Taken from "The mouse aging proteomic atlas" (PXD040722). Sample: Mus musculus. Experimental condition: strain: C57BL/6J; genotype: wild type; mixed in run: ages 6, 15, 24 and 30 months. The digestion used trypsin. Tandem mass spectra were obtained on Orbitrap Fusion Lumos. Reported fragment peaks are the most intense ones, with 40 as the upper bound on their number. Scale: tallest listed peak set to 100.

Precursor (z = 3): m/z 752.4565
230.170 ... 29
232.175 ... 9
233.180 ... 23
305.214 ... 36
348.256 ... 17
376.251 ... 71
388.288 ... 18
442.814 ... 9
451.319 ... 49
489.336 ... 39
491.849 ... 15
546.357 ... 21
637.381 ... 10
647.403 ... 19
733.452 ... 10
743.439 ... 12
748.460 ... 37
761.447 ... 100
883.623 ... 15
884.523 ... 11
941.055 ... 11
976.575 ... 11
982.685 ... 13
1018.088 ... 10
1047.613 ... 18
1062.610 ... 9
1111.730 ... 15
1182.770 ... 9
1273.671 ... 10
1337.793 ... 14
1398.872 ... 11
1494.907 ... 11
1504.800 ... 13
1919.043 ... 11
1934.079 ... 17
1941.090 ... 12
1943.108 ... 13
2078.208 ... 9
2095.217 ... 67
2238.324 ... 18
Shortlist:
#1 [+304.2071]-ALGTNPTNAEVK[+304.2071]K[+304.2071] (very high)
PTMs: a TMTpro tag on the N-terminus, a TMTpro tag on K12 and a TMTpro tag on K13
Error: +0.4 ppm
Matched intensity: 54%
Stretches of unproven order: P6-N8
Ion assignments:
305.214: whole tag
348.256: a1
376.251: b1
451.319: y1
489.336: b2
491.849: y3^2+
546.357: b3
647.403: b4
733.452: a5
743.439: b5-H2O
761.447: b5
883.623: y2
982.685: y3
1111.730: y4
1182.770: y5
1273.671: b10
1494.907: y8